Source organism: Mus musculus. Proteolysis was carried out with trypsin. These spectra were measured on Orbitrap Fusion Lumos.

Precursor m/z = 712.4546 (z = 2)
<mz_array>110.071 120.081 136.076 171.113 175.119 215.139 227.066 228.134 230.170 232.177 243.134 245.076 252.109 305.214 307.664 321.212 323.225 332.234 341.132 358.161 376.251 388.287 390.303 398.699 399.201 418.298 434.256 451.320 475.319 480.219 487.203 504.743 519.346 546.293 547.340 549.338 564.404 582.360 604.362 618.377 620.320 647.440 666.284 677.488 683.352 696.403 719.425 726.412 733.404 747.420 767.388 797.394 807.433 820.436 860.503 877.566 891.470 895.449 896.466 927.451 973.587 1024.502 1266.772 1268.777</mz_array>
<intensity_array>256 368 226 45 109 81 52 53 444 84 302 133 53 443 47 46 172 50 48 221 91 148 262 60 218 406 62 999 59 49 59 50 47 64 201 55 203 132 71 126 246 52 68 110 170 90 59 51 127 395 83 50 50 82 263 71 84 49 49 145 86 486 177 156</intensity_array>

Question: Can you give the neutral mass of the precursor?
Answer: Multiplying (m/z − 1.00728) by 2 gives a neutral mass of 1422.895 Da.

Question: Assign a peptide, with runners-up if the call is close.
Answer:
#1 [TMTpro]-LEAELIK[TMTpro], probability 98%

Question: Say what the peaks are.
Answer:
  305.214 whole tag
  390.303 a1
  418.298 b1
  451.320 y1
  519.346 a2
  547.340 b2
  564.404 y2
  618.377 b3
  677.488 y3
  719.425 a4
  747.420 b4
  860.503 b5
  877.566 y5
  973.587 b6